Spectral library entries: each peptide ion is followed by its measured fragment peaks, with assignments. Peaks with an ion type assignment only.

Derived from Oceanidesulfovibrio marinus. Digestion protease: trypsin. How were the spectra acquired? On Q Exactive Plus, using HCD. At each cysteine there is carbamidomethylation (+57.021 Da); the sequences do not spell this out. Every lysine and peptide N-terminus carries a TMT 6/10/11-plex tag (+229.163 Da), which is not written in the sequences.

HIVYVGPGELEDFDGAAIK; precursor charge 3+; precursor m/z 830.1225
120.0807;105 <imm. F>
136.0755;205 <imm. Y>
155.0812;131 <GP internal>
212.1028;138 <GPG internal>
230.1698;357 <whole tag>
284.1236;214 <PGE internal>
341.1449;191 <GPGE internal>
367.2285;165 <b1>
376.2748;999 <y1>
397.2073;103 <PGEL internal>
480.3121;279 <b2>
489.3590;912 <y2>
560.3959;730 <y3>
579.3807;527 <b3>
591.3289;342 <b9++>
631.4327;186 <y4>
641.2756;89 <PGELED internal>
688.4545;594 <y5>
742.4437;467 <b4>
769.9055;162 <b12++>
803.4820;376 <y6>
841.5119;769 <b5>
898.5347;371 <b6>
950.5504;166 <y7>
1065.5767;176 <y8>
1181.6542;114 <b9>
1194.6229;137 <y9>
Match confidence: almost certain, 99%

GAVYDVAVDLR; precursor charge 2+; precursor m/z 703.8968
158.0921;22 <y1-NH3>
175.1186;152 <y1>
230.1697;72 <whole tag>
271.1757;41 <y2-NH3>
286.1392;11 <DVA internal>
287.1903;25 <b1>
288.2022;999 <y2>
330.2332;21 <a2>
358.2277;79 <b2>
386.2028;16 <y3-NH3>
429.3015;15 <a3>
457.2957;79 <b3>
620.3613;30 <b4>
672.4027;106 <y6>
735.3857;213 <b5>
787.4298;16 <y7>
834.4542;61 <b6>
905.4910;72 <b7>
950.4893;26 <y8>
1004.5610;24 <b8>
1049.5651;12 <y9>
1119.5864;275 <b9>
1232.6617;13 <b10>
Match confidence: almost certain, 99%